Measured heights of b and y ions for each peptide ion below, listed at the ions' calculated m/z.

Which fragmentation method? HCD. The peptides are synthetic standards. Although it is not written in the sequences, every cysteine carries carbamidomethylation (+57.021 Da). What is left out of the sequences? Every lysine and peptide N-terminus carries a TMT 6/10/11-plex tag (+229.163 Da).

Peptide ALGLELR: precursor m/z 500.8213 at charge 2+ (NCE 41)
175.119|88% <y1>
288.203|100% <y2>
301.207|41% <b1>
414.291|20% <b2>
417.246|4% <y3>
471.313|79% <b3>
530.330|3% <y4>
584.397|61% <b4>
587.351|12% <y5>
700.435|14% <y6>
713.440|63% <b5>

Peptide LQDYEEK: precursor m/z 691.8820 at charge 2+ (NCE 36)
343.254|51% <b1>
376.276|47% <y1>
471.313|22% <b2>
505.318|29% <y2>
586.340|100% <b3>
634.361|22% <y3>
749.403|20% <b4>
797.424|85% <y4>
878.446|34% <b5>
912.451|35% <y5>
1007.488|30% <b6>
1040.510|43% <y6>

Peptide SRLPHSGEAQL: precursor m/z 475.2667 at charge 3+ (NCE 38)
132.102|18% <y1>
342.224|1% <b4++>
410.753|13% <b5++>
454.269|7% <b6++>
473.303|3% <b2>
482.780|17% <b7++>
547.301|100% <b8++>
582.820|31% <b9++>
646.849|12% <b10++>
820.499|1% <b5>

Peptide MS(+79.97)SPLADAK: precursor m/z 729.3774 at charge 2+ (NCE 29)
361.211|30% <b1>
376.276|29% <y1>
447.313|100% <y2>
528.209|17% <b2>
562.340|14% <y3>
615.241|9% <b3>
633.377|12% <y4>
746.461|3% <y5>
825.378|3% <b5>
843.514|41% <y6>
896.415|3% <b6>
930.546|35% <y7>
1011.442|22% <b7>
1082.479|3% <b8>
1097.544|2% <y8>

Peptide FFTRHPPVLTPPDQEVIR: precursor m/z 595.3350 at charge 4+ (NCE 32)
175.119|5% <y1>
288.203|2% <y2>
339.194|1% <b6+++>
371.545|2% <b7+++>
377.239|1% <b1>
387.271|5% <y3>
391.232|2% <b4++>
404.568|10% <b8+++>
428.730|14% <y7++>
442.262|2% <b9+++>
459.761|16% <b5++>
475.945|3% <b10+++>
477.256|100% <y8++>
508.287|12% <b6++>
516.314|6% <y4>
527.780|1% <y9++>
556.814|3% <b7++>
606.348|35% <b8++>
644.373|13% <y5>
662.890|33% <b9++>
713.414|33% <b10++>
759.400|9% <y6>
781.456|1% <b4>
856.452|30% <y7>
867.980|1% <b13++>
918.515|2% <b5>
953.505|14% <y8>

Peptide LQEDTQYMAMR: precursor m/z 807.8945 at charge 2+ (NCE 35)
175.119|65% <y1>
306.159|8% <y2>
343.254|66% <b1>
377.197|14% <y3>
471.313|33% <b2>
508.237|11% <y4>
600.355|24% <b3>
671.300|12% <y5>
715.382|84% <b4>
816.430|17% <b5>
900.407|100% <y7>
944.489|58% <b6>
1015.434|22% <y8>
1107.552|35% <b7>
1144.476|21% <y9>
1238.592|18% <b8>
1272.535|41% <y10>
1309.630|19% <b9>
1440.670|12% <b10>

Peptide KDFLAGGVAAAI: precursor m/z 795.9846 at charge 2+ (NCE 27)
203.139|3% <y2>
274.176|1% <y3>
345.213|1% <y4>
545.837|2% <b6++>
574.347|9% <b7++>
623.882|34% <b8++>
659.400|61% <b9++>
694.919|100% <b10++>
702.455|4% <b2>
730.437|84% <b11++>
962.608|2% <b4>
1033.645|2% <b5>
1246.756|3% <b8>
1317.793|2% <b9>

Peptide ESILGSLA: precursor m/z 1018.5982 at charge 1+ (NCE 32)
359.213|28% <b1>
446.245|58% <b2>
460.277|2% <y5>
559.329|100% <b3>
672.413|88% <b4>
729.434|53% <b5>
816.466|80% <b6>
929.551|37% <b7>

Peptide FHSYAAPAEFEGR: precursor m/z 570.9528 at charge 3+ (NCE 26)
175.119|4% <y1>
232.140|6% <y2>
257.652|6% <b2++>
301.168|19% <b3++>
361.183|2% <y3>
377.239|3% <b1>
382.700|37% <b4++>
403.196|75% <y7++>
418.219|100% <b5++>
438.714|8% <y8++>
453.737|37% <b6++>
502.264|3% <b7++>
508.251|10% <y4>
514.298|11% <b2>
537.782|2% <b8++>
601.330|13% <b3>
637.294|14% <y5>
708.331|18% <y6>
764.393|4% <b4>
805.384|74% <y7>
835.430|12% <b5>
876.421|11% <y8>
906.467|20% <b6>
947.458|11% <y9>
1110.521|1% <y10>

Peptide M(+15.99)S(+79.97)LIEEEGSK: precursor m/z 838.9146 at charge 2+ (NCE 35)
376.276|68% <y1>
377.206|30% <b1>
463.308|29% <y2>
520.329|100% <y3>
544.204|3% <b2>
649.372|54% <y4>
770.372|5% <b4>
778.414|63% <y5>
907.457|75% <y6>
1020.541|44% <y7>
1133.625|36% <y8>

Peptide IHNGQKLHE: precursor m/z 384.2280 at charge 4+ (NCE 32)
148.060|26% <y1>
240.660|39% <b2++>
285.119|51% <y2>
297.682|34% <b3++>
326.192|49% <b4++>
343.254|91% <b1>
378.234|10% <y4++>
379.570|100% <b6+++>
390.222|35% <b5++>
398.203|6% <y3>
417.264|23% <b7+++>
470.774|25% <y6++>
480.313|37% <b2>
527.796|14% <y7++>
568.851|25% <b6++>
596.325|6% <y8++>
625.393|14% <b7++>
651.378|7% <b4>